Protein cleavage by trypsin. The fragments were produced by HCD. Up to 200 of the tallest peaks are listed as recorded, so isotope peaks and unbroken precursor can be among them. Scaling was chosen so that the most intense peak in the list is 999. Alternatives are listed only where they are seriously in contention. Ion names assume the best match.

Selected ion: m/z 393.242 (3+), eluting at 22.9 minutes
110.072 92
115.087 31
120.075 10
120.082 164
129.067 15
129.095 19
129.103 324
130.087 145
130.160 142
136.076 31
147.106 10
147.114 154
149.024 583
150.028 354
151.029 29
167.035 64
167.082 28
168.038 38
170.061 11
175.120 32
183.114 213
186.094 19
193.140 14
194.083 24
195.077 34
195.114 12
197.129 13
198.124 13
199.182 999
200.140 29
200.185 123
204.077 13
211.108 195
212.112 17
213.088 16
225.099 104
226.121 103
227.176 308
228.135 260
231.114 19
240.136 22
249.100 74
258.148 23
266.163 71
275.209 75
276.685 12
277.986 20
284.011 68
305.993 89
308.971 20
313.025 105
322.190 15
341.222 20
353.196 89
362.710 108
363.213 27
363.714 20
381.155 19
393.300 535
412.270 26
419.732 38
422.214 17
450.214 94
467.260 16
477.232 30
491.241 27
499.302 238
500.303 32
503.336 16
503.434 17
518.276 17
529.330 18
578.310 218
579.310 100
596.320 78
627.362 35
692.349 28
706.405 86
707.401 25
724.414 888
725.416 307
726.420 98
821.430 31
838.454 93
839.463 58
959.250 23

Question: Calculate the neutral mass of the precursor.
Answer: Mass (neutral) 1176.704 Da, computed as (m/z − 1.00728) × 3.

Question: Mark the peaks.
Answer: 199.182 a2, 724.414 y6, 129.103 y1-H2O, 227.176 b2, 725.416 y6 M+1, 228.135 int. LN, 499.302 y4, 578.310 int. PQSHK, 147.114 y1, 130.087 y1-NH3, 200.185 a2 M+1, 362.710 y6++, 225.099 int. SH, 226.121 int. PQ, 579.310 int. PQSHK M+1, 726.420 y6 M+2, 450.214 int. PQSH, 838.454 y7, 110.072 Imm-H, 353.196 int. SHK, 706.405 y6-H2O, 275.209 y2, 266.163 int. HK, 839.463 y7 M+1, 419.732 y7++, 627.362 y5, 500.303 y4 M+1, 821.430 y7-NH3, 200.140 int. LN-CO, 363.213 y6++ M+1, 412.270 y3, 707.401 y6-H2O M+1, 363.714 y6++ M+2, 341.222 int. LLN, 198.124 y3-NH3++

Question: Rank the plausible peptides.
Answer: ILLNPQSHKK
Est. probability: 99%

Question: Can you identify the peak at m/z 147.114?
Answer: m/z 147.114, ion y1, the last residue (K), charge 1+.